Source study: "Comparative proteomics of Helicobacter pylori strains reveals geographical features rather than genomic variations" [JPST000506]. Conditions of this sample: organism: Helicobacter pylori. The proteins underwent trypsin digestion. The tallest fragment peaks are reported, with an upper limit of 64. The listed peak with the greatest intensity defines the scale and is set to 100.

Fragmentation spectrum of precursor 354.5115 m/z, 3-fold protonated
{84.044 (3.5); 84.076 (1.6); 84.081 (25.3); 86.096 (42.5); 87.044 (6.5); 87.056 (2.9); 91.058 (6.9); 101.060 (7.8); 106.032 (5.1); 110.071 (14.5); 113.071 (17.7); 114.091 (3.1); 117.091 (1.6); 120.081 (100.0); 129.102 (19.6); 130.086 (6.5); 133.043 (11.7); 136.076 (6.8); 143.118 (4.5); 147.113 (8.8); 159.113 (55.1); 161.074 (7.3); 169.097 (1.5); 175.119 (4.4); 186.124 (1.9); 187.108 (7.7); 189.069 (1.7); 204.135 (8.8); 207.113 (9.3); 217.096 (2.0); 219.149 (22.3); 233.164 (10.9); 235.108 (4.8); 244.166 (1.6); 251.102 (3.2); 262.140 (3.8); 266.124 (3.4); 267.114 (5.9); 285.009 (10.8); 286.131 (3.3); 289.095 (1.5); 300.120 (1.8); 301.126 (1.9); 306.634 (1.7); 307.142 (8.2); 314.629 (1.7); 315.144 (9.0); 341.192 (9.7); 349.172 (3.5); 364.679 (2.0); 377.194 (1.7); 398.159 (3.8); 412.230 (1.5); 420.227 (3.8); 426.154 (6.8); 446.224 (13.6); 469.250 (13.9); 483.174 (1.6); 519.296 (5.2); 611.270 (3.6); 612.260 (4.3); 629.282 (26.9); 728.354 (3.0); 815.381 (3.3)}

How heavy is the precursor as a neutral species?
1060.513 Da, which is the difference m/z − 1.00728 multiplied by 3.

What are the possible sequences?
VFSVC(cam)GAHGK
ID confidence: 0.99

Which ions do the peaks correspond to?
{"immonium K-NH3": 84.08, "immonium H": 110.07, "immonium F": 120.08, "y1-H2O": 129.10, "y1-NH3": 130.09, "immonium C(cam)": 133.04, "y1": 147.11, "y2-H2O": 186.12, "y2-NH3": 187.11, "y2": 204.14, "internal FS-CO": 207.11, "internal FS-H2O": 217.10, "a2": 219.15, "internal FS": 235.11, "internal GAH": 266.12, "internal C(cam)GA": 289.10, "y6-NH3^2": 306.63, "y6^2": 315.14, "y3": 341.19, "y7^2": 364.68, "y4": 412.23, "internal C(cam)GAH": 426.15, "y5": 469.25, "y6-NH3": 612.26, "y6": 629.28, "y7": 728.35, "y8": 815.38}